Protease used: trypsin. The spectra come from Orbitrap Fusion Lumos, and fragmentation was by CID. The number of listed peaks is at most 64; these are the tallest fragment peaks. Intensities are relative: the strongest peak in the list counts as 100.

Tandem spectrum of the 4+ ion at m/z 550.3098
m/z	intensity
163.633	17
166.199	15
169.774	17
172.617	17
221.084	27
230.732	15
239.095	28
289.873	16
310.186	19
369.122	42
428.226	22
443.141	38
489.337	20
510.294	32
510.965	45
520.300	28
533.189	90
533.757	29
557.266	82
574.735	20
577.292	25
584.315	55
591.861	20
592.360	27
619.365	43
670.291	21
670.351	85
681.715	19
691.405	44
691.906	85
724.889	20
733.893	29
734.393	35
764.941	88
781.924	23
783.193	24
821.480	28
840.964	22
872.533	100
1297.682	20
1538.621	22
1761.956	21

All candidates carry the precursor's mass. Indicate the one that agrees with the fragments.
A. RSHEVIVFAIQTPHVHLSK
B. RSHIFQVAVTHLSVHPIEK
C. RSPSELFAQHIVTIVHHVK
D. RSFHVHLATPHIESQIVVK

C

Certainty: secure
Peak annotations:
* 310.186 = y5^2+
* 428.226 = b4
* 510.294 = y13^3+
* 520.300 = y4
* 557.266 = b5
* 577.292 = b10^2+
* 591.861 = y10^2+
* 592.360 = y10^2+ iso1
* 619.365 = y5
* 670.351 = b6
* 691.405 = y12^2+
* 724.889 = b13-H2O^2+
* 733.893 = b13^2+
* 734.393 = b13^2+ iso1
* 764.941 = y13^2+
* 781.924 = b14-NH3^2+
* 821.480 = y14^2+